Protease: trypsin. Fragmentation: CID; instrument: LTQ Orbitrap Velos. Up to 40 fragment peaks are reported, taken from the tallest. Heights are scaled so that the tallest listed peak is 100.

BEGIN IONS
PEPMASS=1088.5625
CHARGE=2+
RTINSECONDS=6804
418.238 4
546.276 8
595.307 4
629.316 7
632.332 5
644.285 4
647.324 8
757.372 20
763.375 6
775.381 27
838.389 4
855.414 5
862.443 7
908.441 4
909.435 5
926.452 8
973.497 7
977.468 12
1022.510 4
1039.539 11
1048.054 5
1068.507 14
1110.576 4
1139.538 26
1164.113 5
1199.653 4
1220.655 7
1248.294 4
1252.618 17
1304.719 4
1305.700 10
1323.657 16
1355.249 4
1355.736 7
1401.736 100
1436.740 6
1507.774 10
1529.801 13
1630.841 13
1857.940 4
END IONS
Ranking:
* MVMALTQPTLLDVMDVVSGR, probability 99%
PTMs: none
Chemical formula: C93H162N24O29S3
Mass error: +0.1 ppm
Share of listed intensity explained: 56%
Backbone bonds with an ion: 9 of 19
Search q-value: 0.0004
Order not fixed by the main ion series: M1-L5, P8-L11, D15-V16, S18-R20
Peak identities: 418.238 [y4] | 632.332 [y6] | 763.375 [y7] | 862.443 [y8] | 977.468 [y9] | 1401.736 [y13] | 1529.801 [y14] | 1630.841 [y15] | 546.276 [b5] | 647.324 [b6] | 775.381 [b7] | 1199.653 [b11] | 1857.940 [b17] | 629.316 [b6-18] | 757.372 [b7-18] | 855.414 [b8-17]